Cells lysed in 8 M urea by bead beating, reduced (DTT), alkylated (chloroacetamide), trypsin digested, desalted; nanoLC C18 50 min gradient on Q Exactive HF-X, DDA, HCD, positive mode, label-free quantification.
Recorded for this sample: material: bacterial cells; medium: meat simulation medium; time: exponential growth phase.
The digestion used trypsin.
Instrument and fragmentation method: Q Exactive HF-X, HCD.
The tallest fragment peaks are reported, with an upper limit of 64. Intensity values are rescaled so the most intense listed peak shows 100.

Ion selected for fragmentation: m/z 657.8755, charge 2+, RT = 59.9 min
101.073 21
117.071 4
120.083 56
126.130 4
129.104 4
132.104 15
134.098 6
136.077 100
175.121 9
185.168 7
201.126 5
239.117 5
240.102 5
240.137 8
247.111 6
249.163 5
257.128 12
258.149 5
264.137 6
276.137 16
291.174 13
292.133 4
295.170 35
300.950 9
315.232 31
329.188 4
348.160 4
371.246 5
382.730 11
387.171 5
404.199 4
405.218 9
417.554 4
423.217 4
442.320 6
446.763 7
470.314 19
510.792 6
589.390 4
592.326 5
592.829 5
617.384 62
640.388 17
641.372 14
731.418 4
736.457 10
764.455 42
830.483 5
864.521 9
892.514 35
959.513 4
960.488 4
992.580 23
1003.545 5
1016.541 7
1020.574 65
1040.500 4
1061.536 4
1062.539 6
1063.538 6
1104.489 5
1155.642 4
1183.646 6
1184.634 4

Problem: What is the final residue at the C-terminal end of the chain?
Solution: Leucine or isoleucine (L/I)

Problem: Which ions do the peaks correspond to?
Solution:
mz,ion
136.077,imm Y
1020.574,b8
617.384,b5
120.083,imm F
764.455,b6
892.514,b7
295.170,y2
992.580,a8
101.073,imm Q
470.314,b4
276.137,int FQ
132.104,y1
257.128,int QQ
382.730,b6 2+
736.457,a6
864.521,a7
405.218,y3-H2O
446.763,b7 2+
1183.646,b9
264.137,int QY-CO
510.792,b8 2+
442.320,a4
592.829,b9 2+ iso1
201.126,int TV
592.326,b9 2+
1003.545,b8-NH3
371.246,b3
404.199,int FQQ
589.390,a5
292.133,int QY
1155.642,a9

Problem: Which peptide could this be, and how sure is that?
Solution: RLTVFFQQYI [99%]

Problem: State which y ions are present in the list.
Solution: y1 and y2.